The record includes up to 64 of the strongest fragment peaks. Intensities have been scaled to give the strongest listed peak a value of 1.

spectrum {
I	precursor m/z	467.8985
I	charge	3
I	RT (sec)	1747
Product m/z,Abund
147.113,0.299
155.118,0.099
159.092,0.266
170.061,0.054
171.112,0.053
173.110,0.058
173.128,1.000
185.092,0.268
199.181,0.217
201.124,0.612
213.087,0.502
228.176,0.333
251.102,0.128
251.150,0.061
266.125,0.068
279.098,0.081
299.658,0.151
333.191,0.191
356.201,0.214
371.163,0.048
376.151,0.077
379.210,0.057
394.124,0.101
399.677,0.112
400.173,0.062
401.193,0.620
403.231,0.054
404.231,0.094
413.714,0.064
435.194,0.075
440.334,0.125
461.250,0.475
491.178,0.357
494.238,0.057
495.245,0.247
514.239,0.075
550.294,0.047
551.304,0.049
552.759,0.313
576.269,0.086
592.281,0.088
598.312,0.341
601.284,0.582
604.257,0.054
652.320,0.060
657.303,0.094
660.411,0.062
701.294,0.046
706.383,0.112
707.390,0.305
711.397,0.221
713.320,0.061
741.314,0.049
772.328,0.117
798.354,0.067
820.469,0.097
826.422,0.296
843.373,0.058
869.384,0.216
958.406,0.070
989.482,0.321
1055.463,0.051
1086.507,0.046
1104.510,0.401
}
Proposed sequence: VTPDYDLHGAWK (prob. 99%)
Calculated monoisotopic mass: 1400.6725 Da; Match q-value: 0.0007; Protein match: Fibronectin type-II domain-containing protein (LOC100070087, A0A3Q2HNU3); Residues: 117-128; Taxon: Equus caballus; Precursor neutral mass: 1400.674 Da; Peptide ends: one end was not made by the enzyme; Order taken from the database: V1-T2
Assignments:
147.113 → y1 +K
333.191 → y2 +W
404.231 → y3 +A
461.250 → y4 +G
598.312 → y5 +H
299.658 → y5²⁺
711.397 → y6 +L
356.201 → y6²⁺
826.422 → y7 +D
413.714 → y7²⁺
989.482 → y8 +Y
495.245 → y8²⁺
1104.510 → y9 +D
552.759 → y9²⁺
601.284 → y10²⁺ +P
401.193 → y10³⁺
201.124 → b2 +VT
576.269 → b5 +PDY
1086.507 → y9-H2O
592.281 → y10-H2O²⁺
173.128 → a2
185.092 → int PD-CO
213.087 → int PD
251.102 → int DY-CO
251.150 → int LH
266.125 → int HGA
279.098 → int DY
376.151 → int PDY
379.210 → int LHGA
394.124 → int DYD
491.178 → int PDYD
604.257 → int PDYDL
159.092 → immonium W

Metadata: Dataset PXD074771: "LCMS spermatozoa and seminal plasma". Sample organism: Equus caballus. Paired proteomic comparison of seminal plasma and spermatozoa fractions obtained from the same ejaculates of adult stallions. The aim is to compare abundance-based functional specialization between the two semen compartments. Sample details: material: seminal plasma. The proteins were cleaved with trypsin. Fragmentation was carried out by HCD, with Q Exactive HF as the instrument.